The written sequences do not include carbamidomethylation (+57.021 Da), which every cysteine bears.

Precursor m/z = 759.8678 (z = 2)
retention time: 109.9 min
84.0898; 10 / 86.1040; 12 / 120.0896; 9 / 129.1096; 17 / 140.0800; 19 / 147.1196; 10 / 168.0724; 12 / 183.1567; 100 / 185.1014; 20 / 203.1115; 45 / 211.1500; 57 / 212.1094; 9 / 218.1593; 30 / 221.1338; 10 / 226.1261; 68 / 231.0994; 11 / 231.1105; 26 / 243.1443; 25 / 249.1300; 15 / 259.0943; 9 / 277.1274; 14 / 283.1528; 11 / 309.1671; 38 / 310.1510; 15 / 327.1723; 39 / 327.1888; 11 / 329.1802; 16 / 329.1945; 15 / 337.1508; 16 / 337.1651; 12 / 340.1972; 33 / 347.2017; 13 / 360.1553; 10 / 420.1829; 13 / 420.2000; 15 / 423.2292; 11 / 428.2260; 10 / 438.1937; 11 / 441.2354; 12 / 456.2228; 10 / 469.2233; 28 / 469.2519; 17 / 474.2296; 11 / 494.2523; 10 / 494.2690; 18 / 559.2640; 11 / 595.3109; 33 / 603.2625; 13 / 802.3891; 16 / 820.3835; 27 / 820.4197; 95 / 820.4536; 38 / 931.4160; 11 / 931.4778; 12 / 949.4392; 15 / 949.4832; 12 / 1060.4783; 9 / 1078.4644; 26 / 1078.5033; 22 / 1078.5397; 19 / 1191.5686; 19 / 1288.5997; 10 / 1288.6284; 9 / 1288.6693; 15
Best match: TEPLEEPQTFEAK
Confidence: 99%
Formula: C67H103N15O25; Precursor error: -2.6 ppm; Intensity explained: 19%; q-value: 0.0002
What each peak is: y7 = 820.42, y5 = 595.31, y9 = 1078.50, y10 = 1191.57, y4 = 494.27, y3-H2O = 329.18, b4 = 441.24, b2 = 231.10, b4-H2O = 423.23, y9-H2O = 1060.48, y11 = 1288.63

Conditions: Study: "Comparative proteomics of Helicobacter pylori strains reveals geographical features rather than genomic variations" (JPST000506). Recorded for this sample: organism: Helicobacter pylori. The peptides come from proteins digested with trypsin.